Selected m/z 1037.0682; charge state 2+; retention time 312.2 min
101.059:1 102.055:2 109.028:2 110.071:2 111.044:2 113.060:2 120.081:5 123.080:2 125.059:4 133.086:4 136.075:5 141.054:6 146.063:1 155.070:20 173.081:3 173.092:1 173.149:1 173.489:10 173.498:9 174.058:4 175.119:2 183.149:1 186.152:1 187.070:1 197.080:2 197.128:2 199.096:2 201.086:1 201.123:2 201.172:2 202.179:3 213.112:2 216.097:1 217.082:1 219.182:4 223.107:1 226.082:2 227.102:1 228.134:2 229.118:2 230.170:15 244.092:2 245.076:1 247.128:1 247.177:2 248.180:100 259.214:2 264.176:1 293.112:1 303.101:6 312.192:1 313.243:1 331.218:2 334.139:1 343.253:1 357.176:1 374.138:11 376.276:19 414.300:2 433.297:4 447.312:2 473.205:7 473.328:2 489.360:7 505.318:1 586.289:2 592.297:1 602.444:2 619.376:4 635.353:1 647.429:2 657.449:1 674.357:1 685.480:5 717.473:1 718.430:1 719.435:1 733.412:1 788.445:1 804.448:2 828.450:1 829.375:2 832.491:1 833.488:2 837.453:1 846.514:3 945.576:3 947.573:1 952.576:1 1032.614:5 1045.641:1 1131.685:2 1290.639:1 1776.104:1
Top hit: [Acetyl]-MEAVLNELVSVEDLLK[TMT6plex] (near certain, 99%)
Theoretical neutral mass: 2072.1278 Da | Matched intensity: 25% | Cleavages seen: 14 of 15 | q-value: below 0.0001 | Protein's organism: Sus scrofa | Precursor neutral mass: 2072.122 Da | Residues the ladder does not order: N6-E7
What each peak is:
102.055  E immonium
146.063  a1
174.058  b1
230.170  cleaved tag
303.101  b2
357.176  int LNE
374.138  b3
376.276  y1
473.205  b4
489.360  y2
586.289  b5
602.444  y3
717.473  y4
829.375  b7
846.514  y5
945.576  y6
1032.614  y7
1131.685  y8
Looks chimeric with: [TMT6plex]-TVGM[Oxidation]VAGDEESYEVFADLFDPVIK[TMT6plex]/3 at m/z 1035.86, with y4 685.480, b5 733.412, b6 804.448, y6 947.573

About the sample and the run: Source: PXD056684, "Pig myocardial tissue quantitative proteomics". The sample originates from Sus scrofa domesticus. For digestion, trypsin was used. Setup: Orbitrap Fusion, HCD.